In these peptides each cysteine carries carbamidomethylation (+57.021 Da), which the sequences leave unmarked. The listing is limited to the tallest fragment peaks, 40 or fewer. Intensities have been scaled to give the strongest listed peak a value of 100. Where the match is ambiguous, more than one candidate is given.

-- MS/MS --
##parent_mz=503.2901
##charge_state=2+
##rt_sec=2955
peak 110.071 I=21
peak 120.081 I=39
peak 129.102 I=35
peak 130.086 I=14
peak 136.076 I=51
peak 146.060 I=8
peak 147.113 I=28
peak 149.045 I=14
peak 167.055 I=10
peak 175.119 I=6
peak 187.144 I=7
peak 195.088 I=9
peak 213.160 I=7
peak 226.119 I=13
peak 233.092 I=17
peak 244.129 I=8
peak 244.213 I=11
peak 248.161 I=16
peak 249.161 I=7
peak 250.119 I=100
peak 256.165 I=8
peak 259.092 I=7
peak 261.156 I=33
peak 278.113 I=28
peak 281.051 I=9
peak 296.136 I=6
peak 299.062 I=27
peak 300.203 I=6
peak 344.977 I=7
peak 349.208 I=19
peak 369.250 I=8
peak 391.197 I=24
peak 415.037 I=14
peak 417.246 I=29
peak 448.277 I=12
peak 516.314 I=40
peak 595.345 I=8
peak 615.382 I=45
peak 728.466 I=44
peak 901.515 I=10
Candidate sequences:
- NYLVVGVNK (99%)
Theoretical neutral mass: 1004.5655 Da
Matched intensity: 62%
Bond coverage: 6 of 8
Order taken from the database: N1-Y2, G6-V7
Fragment ions:
mz,ion
250.12,a2
136.08,Imm-Y
615.38,y6
728.47,y7
516.31,y5
129.10,y1-H2O
261.16,y2
417.25,y4
147.11,y1
278.11,b2
391.20,b3
130.09,y1-NH3
244.13,y2-NH3
256.17,internal-VVG
369.25,internal-LVVG
213.16,internal-LV

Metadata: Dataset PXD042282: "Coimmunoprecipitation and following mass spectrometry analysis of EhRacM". Sample from Entamoeba histolytica HM-1:IMSS. Conditions of this sample: strain: HM-1:IMSS; material: trophozoites; genotype: empty vector (pEhEx-HA mock); treatment: DSP crosslinking; medium: BIS medium; extract: anti-HA co-immunoprecipitation eluate. Peptides were generated by digestion with trypsin. Acquisition instrument: Orbitrap Fusion Lumos.